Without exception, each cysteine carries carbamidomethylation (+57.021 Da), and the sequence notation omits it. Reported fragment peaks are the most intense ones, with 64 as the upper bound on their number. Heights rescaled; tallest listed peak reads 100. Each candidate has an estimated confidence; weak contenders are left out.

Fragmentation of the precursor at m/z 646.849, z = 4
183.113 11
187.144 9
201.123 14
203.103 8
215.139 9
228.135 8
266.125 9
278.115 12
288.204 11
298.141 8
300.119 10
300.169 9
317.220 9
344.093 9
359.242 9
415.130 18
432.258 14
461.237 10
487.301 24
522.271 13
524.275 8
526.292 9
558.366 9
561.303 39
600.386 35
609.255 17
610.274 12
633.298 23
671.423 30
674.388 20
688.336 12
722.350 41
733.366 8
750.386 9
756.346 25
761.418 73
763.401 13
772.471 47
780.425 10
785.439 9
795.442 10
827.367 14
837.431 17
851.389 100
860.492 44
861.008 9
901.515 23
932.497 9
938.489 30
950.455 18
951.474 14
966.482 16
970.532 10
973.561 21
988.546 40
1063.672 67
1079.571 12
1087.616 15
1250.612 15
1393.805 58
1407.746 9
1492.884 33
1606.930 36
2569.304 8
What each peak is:
y3+: 317.220
y10+: 1063.672
y13+: 1393.805
y14+: 1492.884
y15+: 1606.930
y16++: 860.492
b2+: 278.115
y2-NH3+: 201.123
y15-NH3++: 795.442
b7-NH3+: 688.336
int LGG: 228.135
Best candidate: YNTLGGVCLNVGCIPSKALLHVAK
Match probability: 90%
Theoretical neutral mass: 2583.3665 Da
Intensity explained: 23%
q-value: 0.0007
Precursor neutral mass: 2583.367 Da

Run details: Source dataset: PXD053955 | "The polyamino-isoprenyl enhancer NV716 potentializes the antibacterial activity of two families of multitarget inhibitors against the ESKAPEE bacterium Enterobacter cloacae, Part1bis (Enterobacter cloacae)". Organism of origin: Enterobacter cloacae. The sample: strain: ATCC 23355; material: cell lysate; extract: streptavidin enrichment of click-labelled proteins. Peptides were generated by digestion with trypsin. MS/MS acquired on Q Exactive Plus. These are deconvoluted peaks, so an ion of higher charge, the precursor included, can appear at its 1+ m/z.